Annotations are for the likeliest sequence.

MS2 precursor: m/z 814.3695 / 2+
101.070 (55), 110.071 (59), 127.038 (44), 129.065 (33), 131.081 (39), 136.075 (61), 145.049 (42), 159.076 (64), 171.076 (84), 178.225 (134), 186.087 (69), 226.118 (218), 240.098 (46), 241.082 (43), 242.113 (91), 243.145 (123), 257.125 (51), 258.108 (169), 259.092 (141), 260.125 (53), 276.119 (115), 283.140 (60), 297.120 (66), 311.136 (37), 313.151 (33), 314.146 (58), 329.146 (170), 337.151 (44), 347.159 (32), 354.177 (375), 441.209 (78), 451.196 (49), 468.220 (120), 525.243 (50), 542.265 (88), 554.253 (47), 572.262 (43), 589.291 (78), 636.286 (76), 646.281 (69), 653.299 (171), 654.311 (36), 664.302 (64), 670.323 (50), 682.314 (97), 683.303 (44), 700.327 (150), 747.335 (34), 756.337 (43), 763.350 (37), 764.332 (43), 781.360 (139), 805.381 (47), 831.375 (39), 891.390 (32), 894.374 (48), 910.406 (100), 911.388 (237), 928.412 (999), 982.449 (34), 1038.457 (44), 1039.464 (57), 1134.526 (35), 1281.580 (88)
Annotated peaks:
276.119,y2+ +QE
646.281,y6+
831.375,y8+ +GQ
928.412,y9+ +P
1281.580,y12+ +PQQ
159.076,b2+ +SA
260.125,b3+ +T
347.159,b4+ +S
572.262,b6+ +PQ
700.327,b7+ +Q
982.449,b10+ +PGQ
1039.464,b11+ +G
258.108,y2-H2O+
259.092,y2-NH3+
756.337,y7-H2O+
910.406,y9-H2O+
911.388,y9-NH3+
1038.457,y10-H2O+
242.113,b3-H2O+
329.146,b4-H2O+
554.253,b6-H2O+
682.314,b7-H2O+
683.303,b7-NH3+
131.081,a2+
186.087,int. GQ
226.118,int. PQ
257.125,int. QQ
283.140,int. QPG
313.151,int. SPQ
314.146,int. QGQ
354.177,int. PQQ
441.209,int. SPQQ
468.220,int. PGQGQ
525.243,int. PGQGQG
101.070,Imm-Q
Assignment: SATSPQQPGQGQGQQE
Assignment confidence: 0.99
PTMs: none
Molecular formula: C64H102N22O28
Calculated monoisotopic mass: 1626.7234 Da
Error: +0.6 ppm
Intensity explained: 69%
Neutral mass: 1626.724 Da
Residues whose order the peaks leave open: S1-A2, P5-Q6, G9-Q10, Q12-Q14, Q15-E16

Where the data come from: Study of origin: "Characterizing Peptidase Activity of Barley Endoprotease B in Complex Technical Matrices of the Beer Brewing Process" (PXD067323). The study's record names Hordeum vulgare subsp. vulgare and Komagataella phaffii. No protease step here; the peptides were measured undigested. Instrument: Orbitrap Fusion Lumos (fragmentation by HCD).